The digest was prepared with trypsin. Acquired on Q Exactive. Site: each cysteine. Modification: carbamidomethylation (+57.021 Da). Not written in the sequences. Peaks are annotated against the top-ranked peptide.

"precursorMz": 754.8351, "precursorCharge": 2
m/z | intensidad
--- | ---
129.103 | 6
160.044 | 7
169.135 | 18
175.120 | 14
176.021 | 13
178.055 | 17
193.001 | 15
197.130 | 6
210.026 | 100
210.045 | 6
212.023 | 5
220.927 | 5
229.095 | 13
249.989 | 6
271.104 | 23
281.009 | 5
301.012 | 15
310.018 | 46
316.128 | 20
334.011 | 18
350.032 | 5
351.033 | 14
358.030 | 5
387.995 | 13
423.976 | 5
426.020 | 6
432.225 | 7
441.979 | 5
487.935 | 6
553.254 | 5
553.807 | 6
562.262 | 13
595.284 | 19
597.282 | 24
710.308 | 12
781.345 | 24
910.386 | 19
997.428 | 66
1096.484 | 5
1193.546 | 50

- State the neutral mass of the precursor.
  1507.656 Da, calculated as (m/z − 1.00728) × 2.

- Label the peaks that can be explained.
  int(PV-28) 169.135
y1 175.120
int(PV) 197.130
b3 229.095
b4 316.128
y4 432.225
y5 595.284
y11^2 597.282
y6 710.308
y7 781.345
y8 910.386
y9 997.428
y10 1096.484
y11 1193.546

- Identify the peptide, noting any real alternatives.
  * GGNSPVSEADYAADR	high

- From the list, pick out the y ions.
  y1, y4, y5, y6, y7, y8, y9, y10 and y11.

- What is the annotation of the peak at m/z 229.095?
  m/z: 229.095 | Ion: b3 | Description: the first 3 residues (GGN), charge 1+